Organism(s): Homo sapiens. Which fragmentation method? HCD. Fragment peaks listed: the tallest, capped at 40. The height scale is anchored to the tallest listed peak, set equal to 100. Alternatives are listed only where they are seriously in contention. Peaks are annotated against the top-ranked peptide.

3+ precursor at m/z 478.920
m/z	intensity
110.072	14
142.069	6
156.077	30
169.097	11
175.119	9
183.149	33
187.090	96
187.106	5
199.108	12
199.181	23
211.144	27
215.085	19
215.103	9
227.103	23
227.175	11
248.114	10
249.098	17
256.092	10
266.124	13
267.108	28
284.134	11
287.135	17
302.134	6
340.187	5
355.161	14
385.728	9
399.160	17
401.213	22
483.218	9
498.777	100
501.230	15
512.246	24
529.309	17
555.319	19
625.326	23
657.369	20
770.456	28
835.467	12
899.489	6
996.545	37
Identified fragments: 156.077 is y1 | 267.108 is y2-NH3 | 512.246 is y4 | 625.326 is y5 | 399.160 is y3 | 287.135 is internal SAQ | 501.230 is b5 | 355.161 is b4-H2O | 110.072 is imm H | 266.124 is y2-H2O | 835.467 is y7 | 284.134 is y2 | 248.114 is y4-NH3++ | 483.218 is b5-H2O | 215.103 is b2 | 302.134 is b3 | 187.106 is a2
Sequence: VDSAQVPLILDQH, probability 90%
Modified residues: none
Bonds covered: 9 of 12
Observed mass: 1433.738 Da
Order not shown by the fragments: V1-D2, A4-Q5, P7-L8